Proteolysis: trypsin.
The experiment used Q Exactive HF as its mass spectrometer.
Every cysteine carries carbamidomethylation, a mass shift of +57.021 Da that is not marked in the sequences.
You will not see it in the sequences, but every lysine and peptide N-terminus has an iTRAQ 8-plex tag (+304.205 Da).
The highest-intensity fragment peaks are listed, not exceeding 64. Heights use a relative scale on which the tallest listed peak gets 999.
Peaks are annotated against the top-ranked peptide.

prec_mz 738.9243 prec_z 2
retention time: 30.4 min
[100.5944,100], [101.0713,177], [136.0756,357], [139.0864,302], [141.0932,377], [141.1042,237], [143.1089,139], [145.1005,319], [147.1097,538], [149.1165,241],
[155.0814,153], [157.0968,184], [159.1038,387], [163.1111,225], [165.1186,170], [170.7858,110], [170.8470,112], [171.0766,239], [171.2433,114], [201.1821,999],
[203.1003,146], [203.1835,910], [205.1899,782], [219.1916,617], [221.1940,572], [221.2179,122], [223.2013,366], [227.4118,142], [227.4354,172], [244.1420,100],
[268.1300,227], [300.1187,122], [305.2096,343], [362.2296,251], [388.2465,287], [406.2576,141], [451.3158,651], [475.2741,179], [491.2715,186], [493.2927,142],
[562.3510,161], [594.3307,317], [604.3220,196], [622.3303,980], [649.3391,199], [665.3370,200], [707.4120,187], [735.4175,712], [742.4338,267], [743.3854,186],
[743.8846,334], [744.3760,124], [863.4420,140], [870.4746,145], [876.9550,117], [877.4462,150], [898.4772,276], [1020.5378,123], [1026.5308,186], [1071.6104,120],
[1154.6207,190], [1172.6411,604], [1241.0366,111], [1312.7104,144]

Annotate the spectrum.
y1 451.3158, y3 742.4338, y6 1071.6104, b1 406.2576, b2 493.2927, b3 622.3303, b4 735.4175, b5 898.4772, b6 1026.5308, y2-NH3 562.3510, b2-H2O 475.2741, b3-H2O 604.3220, a3 594.3307, Imm-Q 101.0713, Imm-Y 136.0756, intact tag 305.2096

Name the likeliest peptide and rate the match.
1) TSELYQK	0.98

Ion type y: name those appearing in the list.
y1, y3 and y6.